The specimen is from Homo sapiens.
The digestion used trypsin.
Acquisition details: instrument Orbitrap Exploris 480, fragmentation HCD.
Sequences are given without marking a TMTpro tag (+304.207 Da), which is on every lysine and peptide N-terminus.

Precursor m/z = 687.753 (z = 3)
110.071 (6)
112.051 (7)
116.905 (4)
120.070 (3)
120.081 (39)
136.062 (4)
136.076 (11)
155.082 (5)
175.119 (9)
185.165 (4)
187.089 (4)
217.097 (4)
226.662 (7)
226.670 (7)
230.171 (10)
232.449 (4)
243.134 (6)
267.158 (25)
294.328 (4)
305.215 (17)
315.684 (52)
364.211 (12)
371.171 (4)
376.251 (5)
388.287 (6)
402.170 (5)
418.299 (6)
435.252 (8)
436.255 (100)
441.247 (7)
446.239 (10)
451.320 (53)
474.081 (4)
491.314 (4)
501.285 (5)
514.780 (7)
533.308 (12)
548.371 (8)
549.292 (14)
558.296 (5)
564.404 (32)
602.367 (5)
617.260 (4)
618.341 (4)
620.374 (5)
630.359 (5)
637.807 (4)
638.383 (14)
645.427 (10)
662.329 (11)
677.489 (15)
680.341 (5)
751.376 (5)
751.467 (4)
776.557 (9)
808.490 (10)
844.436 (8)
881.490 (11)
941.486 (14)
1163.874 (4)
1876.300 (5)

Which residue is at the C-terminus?
It is lysine (K).

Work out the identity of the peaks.
451.320 -> y1 | 564.404 -> y2 | 677.489 -> y3 | 776.557 -> y4 | 436.255 -> b1 | 533.308 -> b2 | 630.359 -> b3 | 881.490 -> b6 | 602.367 -> a3 | 155.082 -> internal-PG | 446.239 -> internal-PPPPG | 120.081 -> imm F | 305.215 -> whole tag

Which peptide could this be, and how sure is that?
MPPPPGFSAVVLLK
Match confidence: 99%